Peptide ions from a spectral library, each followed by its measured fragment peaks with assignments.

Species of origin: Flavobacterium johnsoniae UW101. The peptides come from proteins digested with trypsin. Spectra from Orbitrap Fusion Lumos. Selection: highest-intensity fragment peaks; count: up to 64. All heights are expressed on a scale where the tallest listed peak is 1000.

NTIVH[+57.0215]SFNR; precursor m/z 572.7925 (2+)
[944.498, 61] [929.490, 376] [y7] [921.442, 65]
[871.426, 66] [845.502, 293] [844.468, 78]
[826.390, 79] [816.406, 904] [y6] [799.382, 86] [y6-17]
[732.420, 213] [717.338, 1000] [y5] [714.405, 34]
[700.315, 96] [y5-17] [699.329, 55] [y5-18] [622.328, 67] [b5]
[594.331, 45] [a5] [564.282, 174] [parent-17(2+)] [563.786, 44] [parent-18(2+)]
[543.228, 36] [internal H[+57.0215]SFN] [541.758, 110] [523.259, 579] [y4]
[520.762, 46] [515.771, 100] [y8(2+)] [505.246, 39] [y4-18]
[491.785, 82] [465.248, 199] [y7(2+)] [436.228, 100] [y3]
[414.210, 90] [408.706, 195] [y6(2+)] [399.700, 34] [y6-18(2+)]
[359.173, 391] [y5(2+)] [350.167, 44] [y5-18(2+)] [329.180, 192] [b3]
[311.169, 198] [b3-18] [301.185, 62] [a3] [301.128, 401]
[294.154, 94] [internal VH[+57.0215]] [285.154, 44] [284.101, 102]
[283.175, 48] [282.118, 34] [internal H[+57.0215]S] [275.206, 100]
[273.133, 101] [272.170, 531] [255.144, 35]
[251.149, 34] [237.133, 116] [236.126, 46]
[226.117, 61] [216.096, 496] [b2] [209.138, 94]
[198.086, 230] [b2-18] [188.102, 245] [a2] [187.143, 46]
[175.117, 164] [y1] [171.075, 80] [167.091, 207]
[166.060, 63] [147.111, 86] [143.080, 62]
[136.075, 36] [130.085, 42] [129.101, 314]
[110.070, 199] [H immonium]
ID confidence: 90%

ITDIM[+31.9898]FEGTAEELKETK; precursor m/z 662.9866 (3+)
[1544.700, 198] [y13] [1381.672, 435] [y12] [1363.659, 77] [y12-18]
[1234.607, 454] [y11] [1216.595, 191] [y11-18] [1134.527, 64]
[1105.565, 1000] [y10] [1087.556, 200] [y10-18] [1048.545, 251] [y9]
[1014.555, 59] [987.457, 75] [969.444, 63]
[959.460, 92] [947.498, 491] [y8] [937.435, 141] [y16(2+)]
[886.911, 165] [y15(2+)] [876.461, 314] [y7] [858.427, 153]
[829.899, 133] [y14(2+) iso1] [829.398, 97] [y14(2+)] [772.857, 214] [y13(2+)]
[763.851, 62] [y13-18(2+)] [747.420, 289] [y6] [729.407, 58] [y6-18]
[700.346, 63] [691.342, 145] [y12(2+)] [682.338, 58] [y12-18(2+)]
[640.261, 71] [618.379, 275] [y5] [617.809, 92] [y11(2+)]
[608.803, 74] [y11-18(2+)] [599.227, 69] [553.286, 63] [y10(2+)]
[539.214, 65] [internal DIM[+31.9898]F] [505.296, 385] [y4] [500.270, 75] [internal EELK]
[497.169, 71] [internal M[+31.9898]FEG] [493.194, 248] [internal TDIM[+31.9898]] [475.183, 65]
[470.185, 57] [440.147, 212] [internal M[+31.9898]FE] [424.188, 75] [internal IM[+31.9898]F]
[392.147, 669] [internal DIM[+31.9898]] [377.201, 188] [y3] [359.191, 225] [y3-18]
[334.138, 68] [internal FEG] [330.165, 355] [b3] [330.129, 70] [internal AEE]
[312.154, 266] [b3-18] [311.105, 344] [internal M[+31.9898]F] [283.110, 589] [internal M[+31.9898]F-28]
[277.119, 423] [internal IM[+31.9898]] [249.123, 177] [internal IM[+31.9898]-28] [248.159, 346] [y2]
[242.185, 77] [internal LK] [230.149, 65] [y2-18] [229.117, 233] [internal DI]
[217.081, 185] [internal TD] [215.138, 327] [b2] [201.122, 635] [internal DI-28]
[201.086, 69] [internal AE] [197.128, 117] [b2-18] [187.143, 674] [a2]
[169.133, 73]
ID confidence: 90%